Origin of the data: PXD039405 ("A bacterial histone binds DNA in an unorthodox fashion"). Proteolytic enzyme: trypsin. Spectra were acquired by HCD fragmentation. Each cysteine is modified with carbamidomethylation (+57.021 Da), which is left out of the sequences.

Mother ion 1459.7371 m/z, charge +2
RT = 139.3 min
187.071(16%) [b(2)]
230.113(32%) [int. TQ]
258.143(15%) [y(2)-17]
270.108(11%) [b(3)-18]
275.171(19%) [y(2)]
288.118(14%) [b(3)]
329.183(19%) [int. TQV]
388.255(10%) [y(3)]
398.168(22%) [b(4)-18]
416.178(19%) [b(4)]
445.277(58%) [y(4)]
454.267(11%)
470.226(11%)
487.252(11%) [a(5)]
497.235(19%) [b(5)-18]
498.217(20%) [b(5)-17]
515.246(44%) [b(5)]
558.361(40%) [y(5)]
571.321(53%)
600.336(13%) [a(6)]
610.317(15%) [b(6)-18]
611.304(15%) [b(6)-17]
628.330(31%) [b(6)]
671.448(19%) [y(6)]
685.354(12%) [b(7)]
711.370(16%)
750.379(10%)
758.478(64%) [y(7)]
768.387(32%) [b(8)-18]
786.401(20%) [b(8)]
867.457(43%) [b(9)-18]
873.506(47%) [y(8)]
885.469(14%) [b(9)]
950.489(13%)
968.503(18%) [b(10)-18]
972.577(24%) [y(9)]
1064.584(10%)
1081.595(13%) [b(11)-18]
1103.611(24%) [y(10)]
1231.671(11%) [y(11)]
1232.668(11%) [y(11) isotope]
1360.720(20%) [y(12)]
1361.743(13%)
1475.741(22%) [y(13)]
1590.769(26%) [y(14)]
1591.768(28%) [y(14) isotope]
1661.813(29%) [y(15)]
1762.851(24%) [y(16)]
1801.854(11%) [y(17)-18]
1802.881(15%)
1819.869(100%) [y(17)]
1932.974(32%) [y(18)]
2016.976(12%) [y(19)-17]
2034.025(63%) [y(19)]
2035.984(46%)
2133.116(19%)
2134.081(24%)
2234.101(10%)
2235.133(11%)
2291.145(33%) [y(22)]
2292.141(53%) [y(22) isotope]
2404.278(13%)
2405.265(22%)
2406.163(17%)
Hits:
* GETQVLGTVTLGTADDEQMVDSLLGLQK | 0.99
Theoretical neutral mass: 2917.4590 Da; Mass error: +0.2 ppm; Explained intensity: 80%; Backbone bonds with an ion: 25 of 27; Protein: Polyribonucleotide nucleotidyltransferase (pnp, Q6MMS2); Location: 349-376